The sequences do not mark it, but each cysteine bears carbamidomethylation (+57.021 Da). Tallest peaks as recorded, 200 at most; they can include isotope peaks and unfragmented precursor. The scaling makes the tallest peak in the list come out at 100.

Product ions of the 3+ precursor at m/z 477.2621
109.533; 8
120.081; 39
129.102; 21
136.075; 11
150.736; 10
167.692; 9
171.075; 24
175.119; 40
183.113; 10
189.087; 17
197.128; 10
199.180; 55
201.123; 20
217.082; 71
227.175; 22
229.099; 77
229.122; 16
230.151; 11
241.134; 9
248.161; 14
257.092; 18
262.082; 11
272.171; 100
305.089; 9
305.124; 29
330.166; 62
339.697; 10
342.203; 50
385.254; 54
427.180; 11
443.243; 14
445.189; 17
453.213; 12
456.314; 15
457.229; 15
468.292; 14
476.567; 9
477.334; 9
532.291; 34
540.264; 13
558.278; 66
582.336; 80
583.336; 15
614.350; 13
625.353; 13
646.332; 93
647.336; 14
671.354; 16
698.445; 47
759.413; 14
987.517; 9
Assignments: y1 +R = 175.119, y2 +P = 272.171, y3 +I = 385.254, y4 +M[+15.9949] = 532.291, y5 +N = 646.332, y6 +L = 759.413, y8 +DI = 987.517, b2 +TD = 217.082, b3 +L = 330.166, b4 +L = 443.243, b5 +D = 558.278, b6 +I = 671.354, y4-CH4SO = 468.292, y5-CH4SO = 582.336, b5-H2O = 540.264, a2 = 189.087, int LL-CO = 199.180, int LL = 227.175, int DLL = 342.203, int DLLD = 457.229, y5-CH4SO iso1 = 583.336, y5 iso1 = 647.336
Possible sequences: {"TDLLDILNM[+15.9949]IPR": "very strong"}
PTMs: oxidation on M9; Chemical formula: C62H108N16O20S; Theoretical neutral mass: 1428.7647 Da; Error: -0.1 ppm; Intensity explained: 63%; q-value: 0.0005; Source protein: Uncharacterized protein (PSYICH_LOCUS13462, A0A9P0GL72); Protein positions: 42-53; Taxon: Psylliodes chrysocephalus; Order not fixed by the main ion series: T1-D2

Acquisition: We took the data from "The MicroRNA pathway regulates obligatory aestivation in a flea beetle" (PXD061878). Species of origin: Psylliodes chrysocephalus. The sample: material: whole body, adult females (pool of 4). Proteins were subjected to digestion with trypsin. Data were collected with HCD fragmentation on Q Exactive.